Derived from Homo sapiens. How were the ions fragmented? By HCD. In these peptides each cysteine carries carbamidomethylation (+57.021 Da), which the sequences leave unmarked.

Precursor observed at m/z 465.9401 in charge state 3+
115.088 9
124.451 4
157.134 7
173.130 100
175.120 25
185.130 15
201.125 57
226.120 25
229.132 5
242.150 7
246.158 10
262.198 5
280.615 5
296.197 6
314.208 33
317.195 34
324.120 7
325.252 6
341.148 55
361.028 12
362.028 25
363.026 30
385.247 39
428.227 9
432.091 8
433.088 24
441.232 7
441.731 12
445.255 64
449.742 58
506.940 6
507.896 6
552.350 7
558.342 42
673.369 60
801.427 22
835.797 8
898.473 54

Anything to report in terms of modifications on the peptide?
No, nothing to report.

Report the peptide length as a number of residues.
Residue count: 13.

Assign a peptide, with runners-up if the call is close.
SLLALPQDLQAAR
Estimated probability: 99%

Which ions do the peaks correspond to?
173.13: a2
445.26: y4
673.37: y6
449.74: y8++
201.13: b2
341.15: internal PQD
898.47: y8
558.34: y5
385.25: b4
317.20: y3
314.21: b3
226.12: internal PQ
175.12: y1
801.43: y7
185.13: internal LA
246.16: y2
428.23: y4-NH3
157.13: internal LA-CO
441.23: y8-NH3++
242.15: internal LQ
296.20: b3-H2O
229.13: y2-NH3

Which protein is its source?
Claudin-3 (CLDN3, O15551), residues 68 to 80; number of other genes with the same peptide: 4.

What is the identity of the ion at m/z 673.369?
m/z 673.369 is identified as y6, representing the last 6 residues (DLQAAR), charge 1+.

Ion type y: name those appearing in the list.
y1, y2, y3, y4, y5, y6, y7 and y8.